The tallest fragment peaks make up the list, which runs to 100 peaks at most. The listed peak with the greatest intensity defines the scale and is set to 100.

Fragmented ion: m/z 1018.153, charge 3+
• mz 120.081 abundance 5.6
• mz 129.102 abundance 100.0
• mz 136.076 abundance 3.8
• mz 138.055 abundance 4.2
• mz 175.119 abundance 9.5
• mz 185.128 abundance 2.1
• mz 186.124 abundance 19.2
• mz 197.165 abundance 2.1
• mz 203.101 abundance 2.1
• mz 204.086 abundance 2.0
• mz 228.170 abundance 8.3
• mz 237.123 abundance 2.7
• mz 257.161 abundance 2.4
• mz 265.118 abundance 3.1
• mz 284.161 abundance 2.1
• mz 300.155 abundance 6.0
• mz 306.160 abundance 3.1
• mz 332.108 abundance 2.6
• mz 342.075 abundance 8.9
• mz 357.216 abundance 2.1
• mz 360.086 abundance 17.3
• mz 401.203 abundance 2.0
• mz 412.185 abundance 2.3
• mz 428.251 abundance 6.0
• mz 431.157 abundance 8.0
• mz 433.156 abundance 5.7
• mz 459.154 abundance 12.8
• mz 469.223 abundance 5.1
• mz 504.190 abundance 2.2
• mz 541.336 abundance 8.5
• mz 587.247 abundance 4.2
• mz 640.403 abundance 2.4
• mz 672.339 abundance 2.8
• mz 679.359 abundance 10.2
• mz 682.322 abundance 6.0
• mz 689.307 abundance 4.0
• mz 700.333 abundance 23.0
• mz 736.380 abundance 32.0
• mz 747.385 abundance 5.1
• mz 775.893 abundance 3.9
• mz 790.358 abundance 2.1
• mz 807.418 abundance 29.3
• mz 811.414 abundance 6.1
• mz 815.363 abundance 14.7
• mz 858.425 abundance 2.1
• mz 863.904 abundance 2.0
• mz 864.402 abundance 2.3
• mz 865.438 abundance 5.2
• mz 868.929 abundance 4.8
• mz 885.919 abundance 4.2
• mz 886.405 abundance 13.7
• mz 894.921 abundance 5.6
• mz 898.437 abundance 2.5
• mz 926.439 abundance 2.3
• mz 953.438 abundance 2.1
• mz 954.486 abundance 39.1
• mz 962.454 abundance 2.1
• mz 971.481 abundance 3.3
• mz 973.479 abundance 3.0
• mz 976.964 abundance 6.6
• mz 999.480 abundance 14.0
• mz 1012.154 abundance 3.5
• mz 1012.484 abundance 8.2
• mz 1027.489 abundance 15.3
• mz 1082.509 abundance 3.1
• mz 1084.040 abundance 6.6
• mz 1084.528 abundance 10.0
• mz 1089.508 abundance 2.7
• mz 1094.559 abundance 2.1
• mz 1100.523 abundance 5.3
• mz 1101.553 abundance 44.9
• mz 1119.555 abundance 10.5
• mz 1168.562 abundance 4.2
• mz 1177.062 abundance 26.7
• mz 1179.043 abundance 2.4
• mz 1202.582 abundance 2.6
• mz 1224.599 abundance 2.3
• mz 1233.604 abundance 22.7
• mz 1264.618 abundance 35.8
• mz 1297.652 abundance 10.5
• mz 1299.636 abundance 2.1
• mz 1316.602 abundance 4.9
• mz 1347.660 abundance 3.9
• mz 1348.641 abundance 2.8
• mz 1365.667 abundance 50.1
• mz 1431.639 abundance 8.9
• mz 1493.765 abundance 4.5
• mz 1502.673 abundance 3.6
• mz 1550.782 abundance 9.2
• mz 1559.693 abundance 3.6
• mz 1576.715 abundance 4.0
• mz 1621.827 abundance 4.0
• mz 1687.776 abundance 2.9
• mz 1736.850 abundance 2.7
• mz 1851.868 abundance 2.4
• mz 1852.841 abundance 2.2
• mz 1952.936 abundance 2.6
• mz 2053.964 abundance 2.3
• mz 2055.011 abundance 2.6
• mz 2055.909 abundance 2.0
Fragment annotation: {"immonium F": 120.081, "immonium Y": 136.076, "y1": 175.119, "internal-AI": 185.128, "internal-GK": 186.124, "internal-TT": 203.101, "internal-VK": 228.170, "internal-TY-28": 237.123, "internal-AGK": 257.161, "internal-TY": 265.118, "internal-IDA": 300.155, "y2": 306.160, "internal-TDD": 332.108, "b3-18": 342.075, "internal-EVK": 357.216, "b3": 360.086, "internal-DAIT": 401.203, "internal-TYF": 412.185, "internal-KIDA": 428.251, "a4": 431.157, "internal-TTDD": 433.156, "b4": 459.154, "y3": 469.223, "b5": 587.247, "a6": 672.339, "y5": 679.359, "b6-18": 682.322, "b6": 700.333, "y6": 736.380, "y12^2": 747.385, "y13^2": 775.893, "y7": 807.418, "y14^2": 811.414, "b7": 815.363, "y15^2": 868.929, "b17-18^2": 885.919, "b8": 886.405, "b17^2": 894.921, "y16^2": 926.439, "y8": 954.486, "a9": 971.481, "y17^2": 976.964, "b9": 999.480, "p-18^3": 1012.154, "p-17^3": 1012.484, "y18^2": 1027.489, "b10-18": 1082.509, "y19^2": 1084.040, "y9-17": 1084.528, "b10": 1100.523, "y9": 1101.553, "y20^2": 1119.555, "y21-17^2": 1168.562, "y21^2": 1177.062, "b22-17^2": 1179.043, "y22-18^2": 1224.599, "y22^2": 1233.604, "y10": 1264.618, "y23^2": 1297.652, "b12": 1316.602, "y11-18": 1347.660, "y11-17": 1348.641, "y11": 1365.667, "b13": 1431.639, "y12": 1493.765, "b14": 1502.673, "y13": 1550.782, "b15": 1559.693, "y14": 1621.827, "b16": 1687.776, "y15": 1736.850, "y16": 1851.868, "y17": 1952.936, "y18": 2053.964}
Match: C[Pyro-carbamidomethyl]SEVKIDAITTDDAGKTYFFAGPIYMR - 70%
Neutral mass: 3051.437 Da

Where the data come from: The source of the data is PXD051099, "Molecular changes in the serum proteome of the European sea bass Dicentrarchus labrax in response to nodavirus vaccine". Species: Dicentrarchus labrax. Sample details: material: blood serum. Protease used: trypsin. Spectra were acquired on Orbitrap Exploris 480.